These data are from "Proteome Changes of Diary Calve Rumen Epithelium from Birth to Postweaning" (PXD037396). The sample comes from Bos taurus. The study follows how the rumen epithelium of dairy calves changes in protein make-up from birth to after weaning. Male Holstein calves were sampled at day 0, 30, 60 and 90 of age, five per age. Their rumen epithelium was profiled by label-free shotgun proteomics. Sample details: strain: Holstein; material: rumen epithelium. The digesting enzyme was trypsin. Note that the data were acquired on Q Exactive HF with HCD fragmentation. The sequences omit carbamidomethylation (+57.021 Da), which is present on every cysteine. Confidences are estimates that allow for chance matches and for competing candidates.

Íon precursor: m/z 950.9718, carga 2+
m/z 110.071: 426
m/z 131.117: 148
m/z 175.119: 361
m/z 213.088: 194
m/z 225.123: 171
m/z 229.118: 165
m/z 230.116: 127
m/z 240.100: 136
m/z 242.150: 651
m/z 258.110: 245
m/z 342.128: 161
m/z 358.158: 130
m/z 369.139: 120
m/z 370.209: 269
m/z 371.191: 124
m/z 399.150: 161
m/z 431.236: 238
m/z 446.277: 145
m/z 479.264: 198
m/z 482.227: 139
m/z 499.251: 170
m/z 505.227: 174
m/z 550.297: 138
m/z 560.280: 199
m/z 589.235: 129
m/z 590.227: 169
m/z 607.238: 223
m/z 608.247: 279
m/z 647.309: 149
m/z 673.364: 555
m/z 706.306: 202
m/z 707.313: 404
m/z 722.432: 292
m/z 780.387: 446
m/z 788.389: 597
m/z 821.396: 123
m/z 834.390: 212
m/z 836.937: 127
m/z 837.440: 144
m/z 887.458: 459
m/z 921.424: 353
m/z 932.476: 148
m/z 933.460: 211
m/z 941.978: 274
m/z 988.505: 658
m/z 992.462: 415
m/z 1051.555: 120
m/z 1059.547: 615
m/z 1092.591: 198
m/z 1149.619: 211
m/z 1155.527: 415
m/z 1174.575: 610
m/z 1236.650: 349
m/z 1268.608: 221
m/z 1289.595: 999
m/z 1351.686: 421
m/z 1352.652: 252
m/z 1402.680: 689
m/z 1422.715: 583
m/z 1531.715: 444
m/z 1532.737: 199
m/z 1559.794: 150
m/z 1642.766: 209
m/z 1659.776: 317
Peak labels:
m/z 1289.595: y11
m/z 1402.680: y12
m/z 988.505: y8
m/z 242.150: b2
m/z 1059.547: y9
m/z 1174.575: y10
m/z 788.389: y6
m/z 673.364: y5
m/z 887.458: y7
m/z 1531.715: y13
m/z 175.119: y1
m/z 1659.776: y14
m/z 370.209: b3
m/z 258.110: internal QE
m/z 431.236: y3
m/z 1642.766: y14-NH3
m/z 560.280: y4
m/z 225.123: b2-NH3
m/z 499.251: b4
m/z 229.118: internal LD
m/z 482.227: b4-NH3
m/z 240.100: internal QE-H2O
m/z 358.158: internal ELD
m/z 371.191: internal QEL
m/z 821.396: y14-H2O++
Candidate peptides:
  LQQELDDATVDLEQQR	99%
Calculated monoisotopic mass: 1899.9174 Da; Mass error: +6.1 ppm; Bonds covered: 13 of 15; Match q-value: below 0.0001; From protein: Myosin heavy chain 14 (MYH14, A0AAA9S4Q7); Protein positions: 1537-1552; Protein's organism: Bos taurus; Observed mass: 1899.929 Da